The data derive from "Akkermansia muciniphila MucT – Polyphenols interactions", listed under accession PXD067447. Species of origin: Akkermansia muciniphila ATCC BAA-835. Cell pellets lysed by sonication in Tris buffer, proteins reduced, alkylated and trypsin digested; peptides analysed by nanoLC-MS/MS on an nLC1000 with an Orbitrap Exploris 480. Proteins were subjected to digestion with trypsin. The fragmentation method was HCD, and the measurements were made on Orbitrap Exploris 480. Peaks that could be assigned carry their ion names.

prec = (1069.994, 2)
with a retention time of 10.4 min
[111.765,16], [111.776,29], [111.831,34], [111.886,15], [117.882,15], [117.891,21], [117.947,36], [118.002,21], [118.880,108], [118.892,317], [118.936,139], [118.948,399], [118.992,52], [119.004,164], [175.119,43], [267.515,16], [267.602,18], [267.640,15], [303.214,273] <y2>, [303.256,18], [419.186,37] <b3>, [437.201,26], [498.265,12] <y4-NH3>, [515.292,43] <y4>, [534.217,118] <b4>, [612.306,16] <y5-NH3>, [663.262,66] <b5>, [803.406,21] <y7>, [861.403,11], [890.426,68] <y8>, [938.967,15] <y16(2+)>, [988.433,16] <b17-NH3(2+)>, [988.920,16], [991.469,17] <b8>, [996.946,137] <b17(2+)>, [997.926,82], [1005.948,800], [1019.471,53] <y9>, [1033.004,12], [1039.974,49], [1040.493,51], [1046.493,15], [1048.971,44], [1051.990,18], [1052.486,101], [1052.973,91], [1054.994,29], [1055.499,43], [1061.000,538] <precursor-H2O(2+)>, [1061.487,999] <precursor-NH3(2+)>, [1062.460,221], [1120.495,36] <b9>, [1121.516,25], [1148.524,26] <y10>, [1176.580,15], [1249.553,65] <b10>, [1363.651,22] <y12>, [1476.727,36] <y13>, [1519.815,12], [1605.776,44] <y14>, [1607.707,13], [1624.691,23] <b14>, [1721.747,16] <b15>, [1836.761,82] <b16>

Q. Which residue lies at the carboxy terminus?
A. Lysine, i.e. K.

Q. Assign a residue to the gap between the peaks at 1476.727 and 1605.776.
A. Observed difference: 129.049. Matching residue: glutamate (E). Residue mass: 129.043.

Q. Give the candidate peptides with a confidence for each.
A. MMRDELSKEESSSNPDRK (almost certain, 99%)

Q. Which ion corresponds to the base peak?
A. The ion observed at m/z 1061.487 is precursor-NH3(2+). It represents the whole peptide after loss of ammonia.